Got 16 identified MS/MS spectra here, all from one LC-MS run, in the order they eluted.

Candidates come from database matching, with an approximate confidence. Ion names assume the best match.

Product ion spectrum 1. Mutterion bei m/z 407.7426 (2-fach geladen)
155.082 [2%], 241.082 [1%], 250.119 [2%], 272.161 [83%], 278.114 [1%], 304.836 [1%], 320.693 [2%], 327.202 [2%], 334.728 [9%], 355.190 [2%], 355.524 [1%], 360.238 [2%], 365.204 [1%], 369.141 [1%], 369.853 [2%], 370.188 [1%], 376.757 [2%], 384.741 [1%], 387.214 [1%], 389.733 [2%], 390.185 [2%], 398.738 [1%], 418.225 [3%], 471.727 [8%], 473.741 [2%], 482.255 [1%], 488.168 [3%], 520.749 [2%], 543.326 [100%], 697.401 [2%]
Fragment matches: y3 +PGV at 272.16; b5 at 543.33; b6^2+ +P at 320.69; b7 +G at 697.40; precursor-H2O^2+ at 398.74; internal PG at 155.08
Best candidate: LRSSVPGV
P(correct): 0.90
Close rivals: none
Mass error: -0.3 ppm
Cleavages seen: 3 of 7

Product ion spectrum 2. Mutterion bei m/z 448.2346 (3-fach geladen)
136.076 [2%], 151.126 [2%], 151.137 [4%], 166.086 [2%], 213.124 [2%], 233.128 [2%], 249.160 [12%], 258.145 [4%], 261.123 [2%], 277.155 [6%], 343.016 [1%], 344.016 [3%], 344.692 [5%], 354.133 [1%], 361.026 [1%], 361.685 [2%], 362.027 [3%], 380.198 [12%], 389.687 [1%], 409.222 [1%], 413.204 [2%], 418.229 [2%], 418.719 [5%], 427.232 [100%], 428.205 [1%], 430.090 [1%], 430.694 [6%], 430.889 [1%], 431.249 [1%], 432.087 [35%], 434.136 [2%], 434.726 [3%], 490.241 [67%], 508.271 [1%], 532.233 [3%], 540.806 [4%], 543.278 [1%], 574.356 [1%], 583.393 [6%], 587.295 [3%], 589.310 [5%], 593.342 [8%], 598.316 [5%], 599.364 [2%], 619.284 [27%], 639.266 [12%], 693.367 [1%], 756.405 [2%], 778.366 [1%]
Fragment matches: y1 +F at 166.09; y5 at 593.34; y6 +Y at 756.41; y7^2+ +P at 427.23; b4 at 490.24; b5 +P at 587.30; b10^2+ at 589.31; y2-NH3 at 277.16; y7-NH3^2+ at 418.72; internal PY-CO at 233.13; internal PY at 261.12; Imm-Y at 136.08
Best candidate: ARFDPYGKNKF
P(correct): 0.90
Close rivals: none
Mass error: -0.7 ppm
Cleavages seen: 4 of 10

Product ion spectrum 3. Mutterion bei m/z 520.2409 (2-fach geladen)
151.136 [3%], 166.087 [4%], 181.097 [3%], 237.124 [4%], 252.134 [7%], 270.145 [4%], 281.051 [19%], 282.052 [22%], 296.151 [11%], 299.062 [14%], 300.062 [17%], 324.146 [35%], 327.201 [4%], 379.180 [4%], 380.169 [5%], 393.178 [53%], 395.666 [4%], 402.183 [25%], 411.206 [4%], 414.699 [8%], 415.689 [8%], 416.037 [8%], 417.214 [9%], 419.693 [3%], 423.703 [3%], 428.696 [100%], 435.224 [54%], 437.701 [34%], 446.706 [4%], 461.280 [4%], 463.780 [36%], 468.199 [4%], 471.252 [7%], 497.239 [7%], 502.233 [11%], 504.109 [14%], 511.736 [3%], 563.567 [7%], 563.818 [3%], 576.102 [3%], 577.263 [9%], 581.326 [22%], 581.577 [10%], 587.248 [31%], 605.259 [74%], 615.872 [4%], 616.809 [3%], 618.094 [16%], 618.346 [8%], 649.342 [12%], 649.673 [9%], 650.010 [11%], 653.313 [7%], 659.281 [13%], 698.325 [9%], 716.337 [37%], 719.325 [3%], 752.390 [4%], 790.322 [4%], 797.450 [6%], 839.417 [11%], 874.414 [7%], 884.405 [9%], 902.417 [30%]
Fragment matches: y1 +F at 166.09; y2 +A at 237.12; y4 +PT at 435.22; y7 +GSH at 716.34; y8 +W at 902.42; b2 +HW at 324.15; b4 +GS at 468.20; b5 +H at 605.26; b7^2+ +PT at 402.18; b8^2+ +A at 437.70; y4-H2O at 417.21; y7-H2O at 698.33; y8-H2O at 884.41; b5-H2O at 587.25; b7-H2O^2+ at 393.18; b8-H2O^2+ at 428.70; a2 at 296.15; a5 at 577.26; internal PTA-H2O at 252.13; internal PTA at 270.15
Best candidate: HWGSHPTAF
P(correct): 0.99
Close rivals: none
Mass error: +0.1 ppm
Cleavages seen: 6 of 8

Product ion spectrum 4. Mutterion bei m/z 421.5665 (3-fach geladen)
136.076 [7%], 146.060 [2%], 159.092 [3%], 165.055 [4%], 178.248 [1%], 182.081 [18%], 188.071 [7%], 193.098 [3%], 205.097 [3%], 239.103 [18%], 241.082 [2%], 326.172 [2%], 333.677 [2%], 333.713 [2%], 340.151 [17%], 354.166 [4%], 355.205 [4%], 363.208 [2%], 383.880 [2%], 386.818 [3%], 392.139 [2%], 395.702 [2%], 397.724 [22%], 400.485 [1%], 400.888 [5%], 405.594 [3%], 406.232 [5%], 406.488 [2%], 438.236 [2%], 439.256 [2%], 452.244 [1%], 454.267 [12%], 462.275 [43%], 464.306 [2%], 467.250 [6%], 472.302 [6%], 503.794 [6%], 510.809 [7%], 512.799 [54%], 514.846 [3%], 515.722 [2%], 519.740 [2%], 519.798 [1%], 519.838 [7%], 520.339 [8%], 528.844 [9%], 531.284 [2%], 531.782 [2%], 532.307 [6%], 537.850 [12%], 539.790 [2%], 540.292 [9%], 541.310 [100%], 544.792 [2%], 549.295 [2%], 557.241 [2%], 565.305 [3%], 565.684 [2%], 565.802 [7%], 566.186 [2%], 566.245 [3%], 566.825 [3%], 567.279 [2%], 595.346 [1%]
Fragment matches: y1 +Y at 182.08; y2 +G at 239.10; y3 +T at 340.15; b6^2+ at 363.21; b8^2+ +VV at 462.28; b9^2+ +T at 512.80; b10^2+ +G at 541.31; y10-H2O^2+ at 544.79; b9-H2O^2+ at 503.79; b10-H2O^2+ at 532.31; Imm-Y at 136.08
Best candidate: RRLPSDVVTGY
P(correct): 0.90
Close rivals: none
Mass error: -0.2 ppm
Cleavages seen: 4 of 10

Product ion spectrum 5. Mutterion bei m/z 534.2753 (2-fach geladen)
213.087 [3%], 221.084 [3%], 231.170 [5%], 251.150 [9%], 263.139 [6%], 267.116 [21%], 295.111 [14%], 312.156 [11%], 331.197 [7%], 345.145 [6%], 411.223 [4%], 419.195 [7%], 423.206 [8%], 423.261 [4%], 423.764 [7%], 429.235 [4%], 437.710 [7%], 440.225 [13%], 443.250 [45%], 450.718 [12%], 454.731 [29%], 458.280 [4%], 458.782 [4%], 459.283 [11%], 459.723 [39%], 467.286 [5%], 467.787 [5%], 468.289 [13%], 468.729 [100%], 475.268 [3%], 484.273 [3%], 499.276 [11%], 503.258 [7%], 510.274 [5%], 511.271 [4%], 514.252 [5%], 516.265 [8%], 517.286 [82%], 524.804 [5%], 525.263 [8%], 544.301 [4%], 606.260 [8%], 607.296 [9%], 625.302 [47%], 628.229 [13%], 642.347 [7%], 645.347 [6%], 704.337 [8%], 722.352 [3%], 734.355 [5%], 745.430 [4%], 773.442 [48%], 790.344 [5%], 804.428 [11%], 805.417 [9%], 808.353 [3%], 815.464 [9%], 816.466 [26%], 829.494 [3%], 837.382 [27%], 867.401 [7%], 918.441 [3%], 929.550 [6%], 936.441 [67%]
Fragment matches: y2 +VI at 231.17; y4 +PD at 443.25; y5 +T at 544.30; y6 +T at 645.35; y7 +K at 773.44; b2 +MY at 295.11; b3 +K at 423.21; b5 +TT at 625.30; b6 +P at 722.35; b7 +D at 837.38; b7^2+ at 419.20; b8^2+ +V at 468.73; b5-H2O at 607.30; b8-H2O at 918.44; b8-H2O^2+ at 459.72; a2 at 267.12; internal PD at 213.09; internal PDV at 312.16; internal KTT at 331.20
Best candidate: MYKTTPDVI
P(correct): 0.99
Close rivals: none
Mass error: -0.8 ppm
Cleavages seen: 7 of 8

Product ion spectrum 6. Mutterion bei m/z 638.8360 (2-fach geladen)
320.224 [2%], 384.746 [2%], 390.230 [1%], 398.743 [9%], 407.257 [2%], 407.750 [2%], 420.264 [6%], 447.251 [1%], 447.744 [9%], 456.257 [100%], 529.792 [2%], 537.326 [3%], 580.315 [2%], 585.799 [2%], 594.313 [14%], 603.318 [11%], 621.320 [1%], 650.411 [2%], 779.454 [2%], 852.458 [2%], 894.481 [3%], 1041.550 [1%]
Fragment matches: b6^2+ at 398.74; b7^2+ +D at 456.26; b8^2+ +F at 529.79; b9^2+ +E at 594.31; b4-NH3 at 537.33; b5-NH3 at 650.41; b6-NH3 at 779.45; b6-NH3^2+ at 390.23; b7-NH3 at 894.48; b7-H2O^2+ at 447.25; b7-NH3^2+ at 447.74; b8-NH3 at 1041.55; b9-NH3^2+ at 585.80
Best candidate: RRLQIEDFEA
P(correct): 0.90
Close rivals: none
Mass error: +0.2 ppm
Cleavages seen: 4 of 9

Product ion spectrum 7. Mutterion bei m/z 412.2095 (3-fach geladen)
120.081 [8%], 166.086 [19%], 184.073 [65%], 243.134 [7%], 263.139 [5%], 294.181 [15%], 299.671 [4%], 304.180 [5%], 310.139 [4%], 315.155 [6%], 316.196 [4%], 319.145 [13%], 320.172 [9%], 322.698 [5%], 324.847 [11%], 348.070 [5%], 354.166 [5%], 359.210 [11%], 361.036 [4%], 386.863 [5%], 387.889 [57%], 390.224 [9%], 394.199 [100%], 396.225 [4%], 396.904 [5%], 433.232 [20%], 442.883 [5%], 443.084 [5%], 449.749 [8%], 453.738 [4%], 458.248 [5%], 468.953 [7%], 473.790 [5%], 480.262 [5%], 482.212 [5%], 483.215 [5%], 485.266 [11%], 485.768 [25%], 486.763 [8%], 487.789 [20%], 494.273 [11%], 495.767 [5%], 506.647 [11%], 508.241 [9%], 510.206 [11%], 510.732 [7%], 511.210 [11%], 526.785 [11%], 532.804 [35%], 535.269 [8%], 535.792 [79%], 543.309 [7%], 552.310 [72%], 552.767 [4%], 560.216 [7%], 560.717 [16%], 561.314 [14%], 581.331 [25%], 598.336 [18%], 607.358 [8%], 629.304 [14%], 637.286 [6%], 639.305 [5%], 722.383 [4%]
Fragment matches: y1 +F at 166.09; y4 +LRY at 598.34; y4^2+ at 299.67; b4 at 508.24; b5 +E at 637.29; b5^2+ at 319.15; b7^2+ +LR at 453.74; b8^2+ +Y at 535.27; b5-H2O^2+ at 310.14; Imm-F at 120.08
Best candidate: KESYELRYF
P(correct): 0.90
Close rivals: none
Mass error: +3.0 ppm
Cleavages seen: 4 of 8
Another precursor seems to contribute: RYPPDIRATF (3+), giving b2 at 320.17; y4 at 494.27; y5 at 607.36; b5 at 629.30; y6 at 722.38

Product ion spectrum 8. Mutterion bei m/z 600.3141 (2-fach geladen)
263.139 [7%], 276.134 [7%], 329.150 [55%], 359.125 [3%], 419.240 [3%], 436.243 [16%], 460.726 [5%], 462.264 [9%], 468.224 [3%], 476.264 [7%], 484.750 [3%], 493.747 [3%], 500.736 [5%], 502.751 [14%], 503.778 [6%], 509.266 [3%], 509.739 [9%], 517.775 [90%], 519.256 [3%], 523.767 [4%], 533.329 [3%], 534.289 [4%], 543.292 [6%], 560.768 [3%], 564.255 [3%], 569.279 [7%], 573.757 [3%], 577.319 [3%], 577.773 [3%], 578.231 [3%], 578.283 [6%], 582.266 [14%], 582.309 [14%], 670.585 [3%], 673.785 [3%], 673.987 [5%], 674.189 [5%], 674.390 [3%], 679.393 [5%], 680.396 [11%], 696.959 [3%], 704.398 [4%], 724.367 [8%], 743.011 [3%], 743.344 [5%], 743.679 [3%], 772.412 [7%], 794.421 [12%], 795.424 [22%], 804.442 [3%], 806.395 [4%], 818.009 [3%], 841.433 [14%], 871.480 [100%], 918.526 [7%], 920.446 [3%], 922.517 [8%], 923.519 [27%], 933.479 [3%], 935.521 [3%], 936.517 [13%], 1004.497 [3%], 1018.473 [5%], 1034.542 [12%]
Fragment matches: y2 +YF at 329.15; y6 at 724.37; b4 at 476.26; b7 +PQA at 772.41; b8 +V at 871.48; b8^2+ at 436.24; b9 +Y at 1034.54; b9^2+ at 517.78; b9-NH3^2+ at 509.27; internal VY at 263.14; internal RVY at 419.24
Best candidate: GRVYPQAVYF
P(correct): 0.90
Close rivals: none
Mass error: +0.1 ppm
Cleavages seen: 4 of 9

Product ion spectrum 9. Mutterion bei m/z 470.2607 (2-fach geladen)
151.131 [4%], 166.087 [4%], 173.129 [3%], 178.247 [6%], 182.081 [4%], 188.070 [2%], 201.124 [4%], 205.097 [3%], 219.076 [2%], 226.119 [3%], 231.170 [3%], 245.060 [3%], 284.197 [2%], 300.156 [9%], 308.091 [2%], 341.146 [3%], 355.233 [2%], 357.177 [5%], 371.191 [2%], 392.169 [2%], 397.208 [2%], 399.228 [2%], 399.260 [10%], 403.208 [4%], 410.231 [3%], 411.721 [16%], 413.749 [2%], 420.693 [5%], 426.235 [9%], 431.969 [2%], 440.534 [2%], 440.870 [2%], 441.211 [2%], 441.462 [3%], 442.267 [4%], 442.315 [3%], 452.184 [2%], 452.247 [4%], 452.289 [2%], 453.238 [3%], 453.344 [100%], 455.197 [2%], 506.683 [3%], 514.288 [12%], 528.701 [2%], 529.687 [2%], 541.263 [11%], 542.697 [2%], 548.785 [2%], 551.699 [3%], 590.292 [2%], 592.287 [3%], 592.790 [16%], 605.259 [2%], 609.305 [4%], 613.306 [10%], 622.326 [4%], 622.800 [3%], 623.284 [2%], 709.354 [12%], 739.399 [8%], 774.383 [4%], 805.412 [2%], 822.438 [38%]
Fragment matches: y2 +IV at 231.17; y4 +PA at 399.26; y5 +D at 514.29; y7 +PQ at 739.40; b2 +SL at 201.12; b4 +PQ at 426.24; b5 +D at 541.26; b7 +PA at 709.35; b8 +I at 822.44; y3-H2O at 284.20; b8-NH3 at 805.41; a2 at 173.13; internal PQD at 341.15; internal DPAI at 397.21
Best candidate: SLPQDPAIV
P(correct): 0.99
Close rivals: none
Mass error: -0.5 ppm
Cleavages seen: 5 of 8

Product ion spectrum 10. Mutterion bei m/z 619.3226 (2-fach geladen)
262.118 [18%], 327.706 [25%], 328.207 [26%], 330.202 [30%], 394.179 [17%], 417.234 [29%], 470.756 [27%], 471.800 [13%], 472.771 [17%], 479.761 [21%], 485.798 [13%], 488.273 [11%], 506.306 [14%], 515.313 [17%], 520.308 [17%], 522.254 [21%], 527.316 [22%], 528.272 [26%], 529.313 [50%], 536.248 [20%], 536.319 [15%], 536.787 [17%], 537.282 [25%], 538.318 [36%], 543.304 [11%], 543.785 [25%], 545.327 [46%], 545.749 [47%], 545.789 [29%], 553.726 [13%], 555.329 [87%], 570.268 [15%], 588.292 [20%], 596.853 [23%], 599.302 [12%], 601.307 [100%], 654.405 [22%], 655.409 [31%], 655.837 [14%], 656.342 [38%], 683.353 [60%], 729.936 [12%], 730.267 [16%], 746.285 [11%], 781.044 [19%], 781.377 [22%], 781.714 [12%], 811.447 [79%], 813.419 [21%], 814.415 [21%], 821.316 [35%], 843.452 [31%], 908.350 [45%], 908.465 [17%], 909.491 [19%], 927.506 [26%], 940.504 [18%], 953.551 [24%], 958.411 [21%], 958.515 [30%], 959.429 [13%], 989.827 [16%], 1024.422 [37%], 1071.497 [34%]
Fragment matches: b4 at 570.27; b5 +L at 683.35; b6 +K at 811.45; b7 +F at 958.52; b7^2+ at 479.76; b8^2+ +N at 536.79; y2-H2O at 262.12; y4-H2O at 537.28; y6-NH3 at 814.42; b7-H2O at 940.50; b7-H2O^2+ at 470.76; b8-NH3^2+ at 528.27
Best candidate: SRYYLKFNF
P(correct): 0.99
Close rivals: none
Mass error: +1.2 ppm
Cleavages seen: 5 of 8

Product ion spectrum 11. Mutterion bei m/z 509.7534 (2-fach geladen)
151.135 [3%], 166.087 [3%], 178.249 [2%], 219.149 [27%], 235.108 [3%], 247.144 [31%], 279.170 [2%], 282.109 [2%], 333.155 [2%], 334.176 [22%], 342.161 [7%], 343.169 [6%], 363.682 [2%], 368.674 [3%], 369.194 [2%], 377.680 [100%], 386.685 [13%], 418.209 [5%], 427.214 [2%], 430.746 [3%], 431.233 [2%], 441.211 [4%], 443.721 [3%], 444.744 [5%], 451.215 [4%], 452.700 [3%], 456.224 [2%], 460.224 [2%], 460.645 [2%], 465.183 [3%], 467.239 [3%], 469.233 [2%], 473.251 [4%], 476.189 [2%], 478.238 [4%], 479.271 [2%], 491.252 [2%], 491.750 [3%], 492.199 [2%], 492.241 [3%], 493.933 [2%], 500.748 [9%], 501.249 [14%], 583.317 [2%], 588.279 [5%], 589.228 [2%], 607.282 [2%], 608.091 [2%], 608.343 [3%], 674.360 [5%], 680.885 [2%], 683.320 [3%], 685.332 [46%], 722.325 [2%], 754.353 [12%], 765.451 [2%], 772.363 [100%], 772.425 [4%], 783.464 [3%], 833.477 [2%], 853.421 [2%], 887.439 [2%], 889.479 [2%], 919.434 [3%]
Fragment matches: y1 +F at 166.09; y2 +L at 279.17; y4 +GH at 473.25; y5 +D at 588.28; y6 +P at 685.33; y6^2+ at 343.17; y7 +S at 772.36; y7^2+ at 386.69; y8 +F at 919.43; y8^2+ at 460.22; b2 +VF at 247.14; b3 +S at 334.18; b4 +P at 431.23; b8 at 853.42; b8^2+ at 427.21; y7-H2O at 754.35; y7-H2O^2+ at 377.68; y8-H2O^2+ at 451.22; b7-H2O at 722.33; b8-H2O^2+ at 418.21; a2 at 219.15; precursor-H2O^2+ at 500.75; internal FS at 235.11
Best candidate: VFSPDGHLF
P(correct): 0.99
Close rivals: none
Mass error: +0.3 ppm
Cleavages seen: 7 of 8

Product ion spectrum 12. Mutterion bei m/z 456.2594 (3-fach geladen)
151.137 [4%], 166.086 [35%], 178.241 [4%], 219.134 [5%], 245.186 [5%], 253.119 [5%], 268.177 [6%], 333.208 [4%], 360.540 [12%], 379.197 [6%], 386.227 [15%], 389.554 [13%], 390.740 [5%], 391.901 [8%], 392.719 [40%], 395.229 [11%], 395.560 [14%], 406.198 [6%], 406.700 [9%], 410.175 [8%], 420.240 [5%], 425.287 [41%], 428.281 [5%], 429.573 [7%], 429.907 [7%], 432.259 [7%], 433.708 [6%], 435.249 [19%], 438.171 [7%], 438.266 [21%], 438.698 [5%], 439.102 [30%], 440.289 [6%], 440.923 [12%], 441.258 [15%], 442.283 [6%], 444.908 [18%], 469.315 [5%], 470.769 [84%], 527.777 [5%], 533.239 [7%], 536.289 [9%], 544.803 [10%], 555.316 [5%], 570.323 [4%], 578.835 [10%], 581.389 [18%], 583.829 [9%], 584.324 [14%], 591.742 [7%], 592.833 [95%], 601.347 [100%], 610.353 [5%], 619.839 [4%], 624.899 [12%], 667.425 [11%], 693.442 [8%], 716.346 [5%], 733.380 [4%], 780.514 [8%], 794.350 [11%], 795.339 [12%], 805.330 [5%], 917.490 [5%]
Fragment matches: y1 +F at 166.09; y9^2+ at 619.84; b5 at 733.38; b8^2+ +KLN at 544.80; b9^2+ +L at 601.35; y7-H2O at 917.49; b2-NH3 at 268.18; b5-NH3 at 716.35; b8-NH3^2+ at 536.29; b9-NH3^2+ at 592.83; internal KLNL at 469.32
Best candidate: KRFWDKLNLF
P(correct): 0.90
Close rivals: none
Mass error: +0.5 ppm
Cleavages seen: 4 of 9

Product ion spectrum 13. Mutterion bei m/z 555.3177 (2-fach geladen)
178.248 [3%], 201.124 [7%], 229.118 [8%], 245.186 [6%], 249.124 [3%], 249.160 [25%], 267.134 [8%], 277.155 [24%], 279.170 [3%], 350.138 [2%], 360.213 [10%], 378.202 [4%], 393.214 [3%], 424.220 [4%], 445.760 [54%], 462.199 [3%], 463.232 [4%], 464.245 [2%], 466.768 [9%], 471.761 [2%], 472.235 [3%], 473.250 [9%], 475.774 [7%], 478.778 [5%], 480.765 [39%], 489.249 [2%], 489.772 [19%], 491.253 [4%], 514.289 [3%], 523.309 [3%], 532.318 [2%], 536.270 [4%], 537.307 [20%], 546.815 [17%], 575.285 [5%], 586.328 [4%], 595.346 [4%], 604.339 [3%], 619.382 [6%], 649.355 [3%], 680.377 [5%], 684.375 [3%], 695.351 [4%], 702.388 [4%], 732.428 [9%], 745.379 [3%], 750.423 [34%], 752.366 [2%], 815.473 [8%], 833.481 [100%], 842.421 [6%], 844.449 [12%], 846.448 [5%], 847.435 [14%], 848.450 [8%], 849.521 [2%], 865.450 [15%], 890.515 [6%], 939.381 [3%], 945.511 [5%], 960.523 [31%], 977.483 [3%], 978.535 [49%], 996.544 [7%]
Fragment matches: y2 +LI at 245.19; y3 +D at 360.21; y4 +M at 491.25; y5 +I at 604.34; y6 +K at 732.43; y7 +T at 833.48; y8 +Y at 996.54; b2 +IY at 277.16; b3 +T at 378.20; b5 +KI at 619.38; b6 +M at 750.42; b7 +D at 865.45; b8 +L at 978.54; b8^2+ at 489.77; y5-H2O at 586.33; y7-H2O at 815.47; b7-H2O at 847.44; b7-H2O^2+ at 424.22; b8-H2O at 960.52; b8-H2O^2+ at 480.77; a2 at 249.16; internal DL-CO at 201.12; internal DL at 229.12; internal YTK at 393.21
Best candidate: IYTKIMDLI
P(correct): 0.99
Close rivals: none
Mass error: +0.6 ppm
Cleavages seen: 8 of 8

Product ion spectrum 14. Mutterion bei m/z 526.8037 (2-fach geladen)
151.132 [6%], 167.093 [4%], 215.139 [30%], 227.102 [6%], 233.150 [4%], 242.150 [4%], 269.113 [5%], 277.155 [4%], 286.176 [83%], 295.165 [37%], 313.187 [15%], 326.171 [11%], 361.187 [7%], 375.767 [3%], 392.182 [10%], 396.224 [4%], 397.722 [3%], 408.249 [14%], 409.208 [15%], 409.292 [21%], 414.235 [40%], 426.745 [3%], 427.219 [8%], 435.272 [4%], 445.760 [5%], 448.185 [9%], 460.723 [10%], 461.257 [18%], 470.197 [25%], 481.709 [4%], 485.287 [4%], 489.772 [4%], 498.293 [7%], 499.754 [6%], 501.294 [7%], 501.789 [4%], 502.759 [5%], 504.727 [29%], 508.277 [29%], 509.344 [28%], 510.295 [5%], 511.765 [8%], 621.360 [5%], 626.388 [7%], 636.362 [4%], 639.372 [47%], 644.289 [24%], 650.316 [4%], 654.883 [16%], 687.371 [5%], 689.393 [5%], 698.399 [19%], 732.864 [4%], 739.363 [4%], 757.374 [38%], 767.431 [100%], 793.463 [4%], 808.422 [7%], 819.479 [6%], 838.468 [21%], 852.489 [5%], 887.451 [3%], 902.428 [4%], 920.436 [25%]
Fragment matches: y2 +PV at 215.14; y3 +A at 286.18; y4 +Q at 414.24; y6 +VL at 626.39; y8 +PE at 852.49; b4 at 427.22; b6 +VL at 639.37; b7 +Q at 767.43; b8 +A at 838.47; y4-H2O at 396.22; y5-NH3 at 510.30; b4-H2O at 409.21; b5-H2O at 508.28; b6-H2O at 621.36; internal PE at 227.10; internal LQ at 242.15; internal LQA at 313.19; internal PEV at 326.17
Best candidate: SLPEVLQAPV
P(correct): 0.99
Close rivals: none
Mass error: +1.4 ppm
Cleavages seen: 5 of 9
Another precursor seems to contribute: AQSELDIYL (2+), giving y2 at 295.17; y3 at 408.25; y5 at 636.36; b6 at 644.29; b7 at 757.37; b8 at 920.44

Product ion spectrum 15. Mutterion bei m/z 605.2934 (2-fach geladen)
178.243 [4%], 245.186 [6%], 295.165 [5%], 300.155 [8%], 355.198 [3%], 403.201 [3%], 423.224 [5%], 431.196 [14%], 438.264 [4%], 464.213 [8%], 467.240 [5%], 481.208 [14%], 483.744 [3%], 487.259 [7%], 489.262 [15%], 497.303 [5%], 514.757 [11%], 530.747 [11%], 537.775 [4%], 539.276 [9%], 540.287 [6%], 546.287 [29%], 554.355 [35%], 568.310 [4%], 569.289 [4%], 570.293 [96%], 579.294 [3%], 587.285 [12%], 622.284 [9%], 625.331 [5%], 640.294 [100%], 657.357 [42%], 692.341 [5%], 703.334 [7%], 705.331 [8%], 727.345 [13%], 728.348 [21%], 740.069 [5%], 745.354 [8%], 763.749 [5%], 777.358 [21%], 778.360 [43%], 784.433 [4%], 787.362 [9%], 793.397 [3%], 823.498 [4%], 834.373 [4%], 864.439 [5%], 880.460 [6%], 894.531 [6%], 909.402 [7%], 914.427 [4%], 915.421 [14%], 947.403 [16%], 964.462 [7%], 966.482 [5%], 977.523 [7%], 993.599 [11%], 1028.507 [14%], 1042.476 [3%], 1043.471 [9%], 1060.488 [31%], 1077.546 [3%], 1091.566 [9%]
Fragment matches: y2 +LY at 295.17; y3 +Q at 423.22; y4 +F at 570.29; y7 +PNV at 880.46; b6 at 640.29; b7 +F at 787.36; b8 +Q at 915.42; b9 +L at 1028.51; b6-H2O at 622.28
Best candidate: EEAPNVFQLY
P(correct): 0.99
Close rivals: none
Mass error: +0.7 ppm
Cleavages seen: 5 of 9
Another precursor seems to contribute: AEVMPAQWEF (2+), giving b3 at 300.16; b4 at 431.20; y3 at 481.21; b7 at 727.35; y6 at 777.36

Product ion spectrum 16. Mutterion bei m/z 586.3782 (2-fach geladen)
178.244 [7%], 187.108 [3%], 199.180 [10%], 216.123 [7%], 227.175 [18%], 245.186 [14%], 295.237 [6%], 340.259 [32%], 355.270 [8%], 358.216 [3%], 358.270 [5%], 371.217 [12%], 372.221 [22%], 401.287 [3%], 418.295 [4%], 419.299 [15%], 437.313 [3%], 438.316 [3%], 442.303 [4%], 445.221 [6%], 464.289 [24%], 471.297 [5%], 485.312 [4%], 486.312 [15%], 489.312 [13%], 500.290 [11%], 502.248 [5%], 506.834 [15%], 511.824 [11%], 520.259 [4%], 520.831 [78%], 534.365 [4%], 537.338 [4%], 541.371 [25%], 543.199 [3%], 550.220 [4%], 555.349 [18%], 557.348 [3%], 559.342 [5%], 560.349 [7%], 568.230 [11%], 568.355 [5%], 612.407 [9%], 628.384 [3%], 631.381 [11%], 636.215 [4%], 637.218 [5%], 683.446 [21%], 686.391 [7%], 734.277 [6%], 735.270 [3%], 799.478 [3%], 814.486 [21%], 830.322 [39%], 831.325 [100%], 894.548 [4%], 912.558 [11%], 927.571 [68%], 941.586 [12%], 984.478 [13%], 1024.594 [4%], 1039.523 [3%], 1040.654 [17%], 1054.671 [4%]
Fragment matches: y2 +LL at 245.19; y3 +L at 358.27; y4 +M at 489.31; y5 +A at 560.35; y6 +A at 631.38; b4 at 442.30; b5 +V at 541.37; b6 +A at 612.41; b7 +A at 683.45; b8 +M at 814.49; b9 +L at 927.57; b9^2+ at 464.29; b10 +L at 1040.65; b10^2+ at 520.83; y2-H2O at 227.18; y3-H2O at 340.26; y4-H2O at 471.30; y9-H2O at 912.56; b10-H2O^2+ at 511.82; internal MLL at 358.22
Best candidate: KLSLVAAMLLL
P(correct): 0.98
Close rivals: none
Mass error: +0.7 ppm
Cleavages seen: 7 of 10

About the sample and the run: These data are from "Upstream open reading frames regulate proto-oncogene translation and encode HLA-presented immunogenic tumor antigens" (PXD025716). Sample source (organism): Homo sapiens. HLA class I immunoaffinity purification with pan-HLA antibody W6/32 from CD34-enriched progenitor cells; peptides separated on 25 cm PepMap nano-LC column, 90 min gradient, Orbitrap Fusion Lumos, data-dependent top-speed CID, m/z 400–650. Recorded for this sample: material: CD34-enriched hematopoietic progenitor cells from mobilized blood; clinical group: benign (no hematological malignancy); extract: HLA class I peptides (W6/32 immunoaffinity); method: nano-LC-MS/MS, Orbitrap Fusion Lumos, CID, positive. No enzymatic digestion preceded the measurement of these peptides. How were the ions fragmented? By CID.